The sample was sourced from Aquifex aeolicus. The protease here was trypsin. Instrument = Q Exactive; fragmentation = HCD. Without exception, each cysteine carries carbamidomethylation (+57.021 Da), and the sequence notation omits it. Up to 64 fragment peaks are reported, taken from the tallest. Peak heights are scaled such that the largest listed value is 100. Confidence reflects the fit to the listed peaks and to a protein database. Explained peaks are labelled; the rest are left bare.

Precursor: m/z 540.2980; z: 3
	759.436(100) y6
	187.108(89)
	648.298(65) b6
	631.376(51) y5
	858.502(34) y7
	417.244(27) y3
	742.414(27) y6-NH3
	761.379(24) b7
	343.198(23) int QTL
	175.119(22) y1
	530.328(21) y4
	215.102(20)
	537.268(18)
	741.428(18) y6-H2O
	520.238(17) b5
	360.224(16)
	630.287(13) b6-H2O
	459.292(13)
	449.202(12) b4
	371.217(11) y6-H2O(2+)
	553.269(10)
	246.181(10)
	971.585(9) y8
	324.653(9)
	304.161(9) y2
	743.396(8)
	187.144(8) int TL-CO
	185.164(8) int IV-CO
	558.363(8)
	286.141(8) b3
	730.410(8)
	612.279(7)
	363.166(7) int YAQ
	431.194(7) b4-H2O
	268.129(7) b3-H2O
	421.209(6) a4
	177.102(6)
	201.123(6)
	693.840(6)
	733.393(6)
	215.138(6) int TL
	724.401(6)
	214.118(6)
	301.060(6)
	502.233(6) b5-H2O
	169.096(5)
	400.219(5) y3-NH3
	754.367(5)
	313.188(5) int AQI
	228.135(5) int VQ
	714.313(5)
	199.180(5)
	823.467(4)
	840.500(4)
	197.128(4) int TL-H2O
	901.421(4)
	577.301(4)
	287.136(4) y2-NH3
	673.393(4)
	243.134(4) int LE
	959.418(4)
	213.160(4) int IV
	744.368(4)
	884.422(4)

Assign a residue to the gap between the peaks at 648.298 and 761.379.
Delta = 113.081; match: leucine or isoleucine (L/I) (residue mass 113.084).

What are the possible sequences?
- PSTYAQIVQTLLER [0.99]

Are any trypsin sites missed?
There are none.

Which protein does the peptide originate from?
Reverse gyrase 2 (rgy2, O67226), residues 1071 to 1084.